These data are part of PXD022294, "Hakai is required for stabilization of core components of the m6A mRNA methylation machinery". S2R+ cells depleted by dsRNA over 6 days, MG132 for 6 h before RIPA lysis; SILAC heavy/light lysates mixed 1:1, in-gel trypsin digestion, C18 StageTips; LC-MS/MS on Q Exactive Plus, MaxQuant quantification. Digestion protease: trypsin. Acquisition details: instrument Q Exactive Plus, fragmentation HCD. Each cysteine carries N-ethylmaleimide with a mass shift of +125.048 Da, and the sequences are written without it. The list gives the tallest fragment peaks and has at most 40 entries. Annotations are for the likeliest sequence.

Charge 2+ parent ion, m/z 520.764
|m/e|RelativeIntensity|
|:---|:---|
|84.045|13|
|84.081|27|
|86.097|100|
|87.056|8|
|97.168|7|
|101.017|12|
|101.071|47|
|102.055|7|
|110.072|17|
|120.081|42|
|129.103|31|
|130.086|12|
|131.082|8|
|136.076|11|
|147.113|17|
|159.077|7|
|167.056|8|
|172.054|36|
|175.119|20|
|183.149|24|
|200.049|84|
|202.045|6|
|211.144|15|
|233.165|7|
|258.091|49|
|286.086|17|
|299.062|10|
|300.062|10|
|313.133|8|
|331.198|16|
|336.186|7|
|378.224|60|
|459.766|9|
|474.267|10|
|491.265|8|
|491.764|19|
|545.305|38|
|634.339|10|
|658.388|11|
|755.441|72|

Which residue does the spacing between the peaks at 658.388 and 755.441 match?
For a gap of 97.053, the match is proline (P), with residue mass 97.053.

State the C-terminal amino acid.
Arginine, written R.

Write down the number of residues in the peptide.
It has 9 residues.

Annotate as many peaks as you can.
175.119 y1+ +R, 474.267 y4+ +AVE, 545.305 y5+ +A, 658.388 y6+ +L, 755.441 y7+ +P, 378.224 y7++, 286.086 b2+ +GC, 258.091 a2+, 183.149 int PL-CO, 211.144 int PL, 84.045 immonium E-H2O, 86.097 immonium L/I, 102.055 immonium E

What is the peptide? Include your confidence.
GCPLAAVER (confident, 99%)